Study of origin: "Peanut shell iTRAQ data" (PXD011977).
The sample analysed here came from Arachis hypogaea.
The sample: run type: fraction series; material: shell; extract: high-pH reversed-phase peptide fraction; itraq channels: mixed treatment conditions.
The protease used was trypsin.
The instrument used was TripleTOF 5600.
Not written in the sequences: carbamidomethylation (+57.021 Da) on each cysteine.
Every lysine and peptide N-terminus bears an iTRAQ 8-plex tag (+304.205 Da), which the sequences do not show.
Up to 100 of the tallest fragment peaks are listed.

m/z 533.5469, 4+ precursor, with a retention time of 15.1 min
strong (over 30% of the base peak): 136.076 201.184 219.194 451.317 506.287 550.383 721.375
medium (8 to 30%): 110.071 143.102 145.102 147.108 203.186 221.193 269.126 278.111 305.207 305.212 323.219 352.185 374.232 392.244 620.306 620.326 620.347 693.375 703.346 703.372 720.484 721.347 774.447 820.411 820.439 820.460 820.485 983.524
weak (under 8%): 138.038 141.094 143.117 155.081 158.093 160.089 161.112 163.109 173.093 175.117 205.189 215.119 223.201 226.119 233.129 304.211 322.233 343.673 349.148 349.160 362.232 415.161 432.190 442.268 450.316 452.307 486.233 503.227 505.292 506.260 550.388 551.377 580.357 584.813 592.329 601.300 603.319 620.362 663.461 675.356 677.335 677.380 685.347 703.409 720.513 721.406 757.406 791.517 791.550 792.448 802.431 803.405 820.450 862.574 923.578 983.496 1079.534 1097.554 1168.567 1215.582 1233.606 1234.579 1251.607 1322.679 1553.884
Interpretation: SNNTVYNATAAGIVK
Posterior probability: 99%
Next best: nothing close
Modifications: only the fixed ones; Molecular formula: C79[13C]14H155N25[15N]2O29; Calculated monoisotopic mass: 2130.1894 Da; Precursor mass error: -14.5 ppm; Share of listed intensity explained: 35%; Cleavages seen: 14 of 14; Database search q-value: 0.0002; Precursor neutral mass: 2130.158 Da; Order not fixed by the main ion series: none
Annotated peaks: 136.076 (immonium Y); 305.212 (cleaved tag); 349.148 (int YNA); 392.244 (b(1)); 451.317 (y(1)); 506.287 (b(2)); 550.388 (y(2)); 592.329 (a(3)); 620.326 (b(3)); 663.461 (y(3)); 703.372 (b(4)-H2O); 720.484 (y(4)); 721.375 (b(4)); 791.517 (y(5)); 792.448 (a(5)); 802.431 (b(5)-H2O); 803.405 (b(5)-NH3); 820.450 (b(5)); 862.574 (y(6)); 983.496 (b(6)); 1079.534 (b(7)-H2O); 1097.554 (b(7)); 1168.567 (b(8)); 1251.607 (b(9)-H2O); 1322.679 (b(10)-H2O)